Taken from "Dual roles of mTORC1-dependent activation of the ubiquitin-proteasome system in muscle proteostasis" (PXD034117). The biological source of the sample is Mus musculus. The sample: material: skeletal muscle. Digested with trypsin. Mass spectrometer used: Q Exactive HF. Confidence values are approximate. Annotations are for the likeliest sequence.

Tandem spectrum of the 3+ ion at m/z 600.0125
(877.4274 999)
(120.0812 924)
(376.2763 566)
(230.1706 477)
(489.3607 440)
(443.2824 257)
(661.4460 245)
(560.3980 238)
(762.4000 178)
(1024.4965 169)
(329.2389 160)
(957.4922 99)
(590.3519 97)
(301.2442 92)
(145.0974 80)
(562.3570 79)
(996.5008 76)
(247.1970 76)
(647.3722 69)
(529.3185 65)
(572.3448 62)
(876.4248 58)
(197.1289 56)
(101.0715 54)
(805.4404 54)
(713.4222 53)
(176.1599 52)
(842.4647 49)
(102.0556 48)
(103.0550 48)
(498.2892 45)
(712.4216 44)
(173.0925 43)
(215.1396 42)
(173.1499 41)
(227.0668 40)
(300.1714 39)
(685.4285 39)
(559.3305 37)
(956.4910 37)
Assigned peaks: 120.0812 -> Imm-F; 145.0974 -> int TA-CO; 173.0925 -> int TA; 197.1289 -> int LT-H2O; 215.1396 -> int LT; 230.1706 -> intact tag; 301.2442 -> a1; 329.2389 -> b1; 376.2763 -> y1; 443.2824 -> b2; 489.3607 -> y2; 560.3980 -> y3; 562.3570 -> a3; 572.3448 -> b3-H2O; 590.3519 -> b3; 647.3722 -> b4; 661.4460 -> y4; 762.4000 -> b5; 877.4274 -> b6; 996.5008 -> a7; 1024.4965 -> b7
ID: (+229.16)-VNFGDDFLTALK(+229.16)
Chance of being right: 0.99
Other contenders: none
Modified residues: a TMT 6/10/11-plex tag on the N-terminus and a TMT 6/10/11-plex tag on K12
Elemental formula: C78[13C]8H134N16[15N]2O23
Matched intensity: 85%
From protein: Tubulin-specific chaperone E (Tbce, Q8CIV8)
Protein positions: 75-86
Order not shown by the fragments: none